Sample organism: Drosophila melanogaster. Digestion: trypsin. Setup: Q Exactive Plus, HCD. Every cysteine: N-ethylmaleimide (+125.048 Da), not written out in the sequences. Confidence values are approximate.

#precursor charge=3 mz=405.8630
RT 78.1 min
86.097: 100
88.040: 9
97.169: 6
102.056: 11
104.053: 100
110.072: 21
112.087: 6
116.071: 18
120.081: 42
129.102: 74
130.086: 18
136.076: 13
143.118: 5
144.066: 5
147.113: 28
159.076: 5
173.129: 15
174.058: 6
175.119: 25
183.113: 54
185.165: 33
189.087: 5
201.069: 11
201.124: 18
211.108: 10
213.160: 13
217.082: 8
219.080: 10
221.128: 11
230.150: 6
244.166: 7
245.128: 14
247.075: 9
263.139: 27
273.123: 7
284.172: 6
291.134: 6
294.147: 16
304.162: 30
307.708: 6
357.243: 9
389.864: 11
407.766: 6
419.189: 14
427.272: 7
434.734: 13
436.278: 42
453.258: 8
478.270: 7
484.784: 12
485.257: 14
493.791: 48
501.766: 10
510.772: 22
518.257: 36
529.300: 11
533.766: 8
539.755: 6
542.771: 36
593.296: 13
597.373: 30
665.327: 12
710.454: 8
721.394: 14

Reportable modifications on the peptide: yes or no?
Yes - oxidation on M9.

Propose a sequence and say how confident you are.
MDTFKDAIM[Oxidation]K [99%]

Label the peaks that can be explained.
- 147.113: y1
- 294.147: y2
- 478.270: y4
- 593.296: y5
- 721.394: y6
- 434.734: y7²⁺
- 485.257: y8²⁺
- 542.771: y9²⁺
- 247.075: b2
- 129.102: y1-H2O
- 130.086: y1-NH3
- 230.150: y2-CH4SO
- 529.300: y5-CH4SO
- 453.258: y8-CH4SO²⁺
- 510.772: y9-CH4SO²⁺
- 533.766: y9-H2O²⁺
- 219.080: a2
- 86.097: imm L/I
- 88.040: imm D
- 104.053: imm M
- 120.081: imm F

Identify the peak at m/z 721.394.
m/z 721.394 is y6: the last 6 residues (KDAIMK), charge 1+.

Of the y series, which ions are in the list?
y1, y2, y4, y5, y6, y7, y8 and y9.

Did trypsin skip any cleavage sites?
1; cleavage was missed after K5.

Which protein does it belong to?
26S proteasome non-ATPase regulatory subunit 1 (Rpn2, Q9V3P6), residues 160 to 169.